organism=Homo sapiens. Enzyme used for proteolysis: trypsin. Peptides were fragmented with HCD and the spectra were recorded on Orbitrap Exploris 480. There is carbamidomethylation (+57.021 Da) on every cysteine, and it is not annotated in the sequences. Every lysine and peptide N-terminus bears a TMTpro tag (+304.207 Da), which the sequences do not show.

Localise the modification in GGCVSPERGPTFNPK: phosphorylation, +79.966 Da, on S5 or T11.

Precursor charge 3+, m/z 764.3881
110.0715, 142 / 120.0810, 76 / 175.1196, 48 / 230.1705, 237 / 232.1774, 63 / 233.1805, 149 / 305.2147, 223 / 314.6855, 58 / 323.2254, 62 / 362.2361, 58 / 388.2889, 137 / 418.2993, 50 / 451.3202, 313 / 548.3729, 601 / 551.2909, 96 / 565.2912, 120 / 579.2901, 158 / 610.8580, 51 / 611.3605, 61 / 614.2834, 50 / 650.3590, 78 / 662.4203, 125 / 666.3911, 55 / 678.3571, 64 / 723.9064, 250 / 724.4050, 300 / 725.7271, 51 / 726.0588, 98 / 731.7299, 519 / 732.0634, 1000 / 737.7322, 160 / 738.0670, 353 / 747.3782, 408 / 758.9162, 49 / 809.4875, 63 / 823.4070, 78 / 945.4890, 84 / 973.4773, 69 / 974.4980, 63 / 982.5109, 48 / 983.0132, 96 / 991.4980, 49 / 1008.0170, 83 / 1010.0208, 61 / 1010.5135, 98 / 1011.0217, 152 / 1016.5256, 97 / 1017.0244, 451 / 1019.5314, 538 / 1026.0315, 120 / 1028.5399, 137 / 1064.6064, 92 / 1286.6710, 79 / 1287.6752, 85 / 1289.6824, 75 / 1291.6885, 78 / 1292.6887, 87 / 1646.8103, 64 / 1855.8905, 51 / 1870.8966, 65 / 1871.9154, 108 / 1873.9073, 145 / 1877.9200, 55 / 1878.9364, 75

It is S5, and not T11, that fits y8++ at 610.8580, y10++ at 723.9064 and y7 at 1064.6064. Site: S5. Peptide: GGCVS[+79.9663]PERGPTFNPK.

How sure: 99%
Identified fragments: y1 at 451.3202; y2 at 548.3729; y3 at 662.4203; y4 at 809.4875; y7 at 1064.6064; y8++ at 610.8580; y10++ at 723.9064; b1 at 362.2361; b3 at 579.2901; b4 at 678.3571; b8++ at 614.2834; y13-NH3 at 1855.8905; b5-H3PO4 at 747.3782; b7-H3PO4 at 973.4773; b8-H3PO4++ at 565.2912; b13-H3PO4++ at 823.4070; a3 at 551.2909; a4 at 650.3590; precursor-H3PO4+++ at 731.7299; imm. F at 120.0810; cleaved tag at 305.2147; y8++ isotope at 611.3605; y10++ isotope at 724.4050; precursor-H3PO4+++ isotope at 732.0634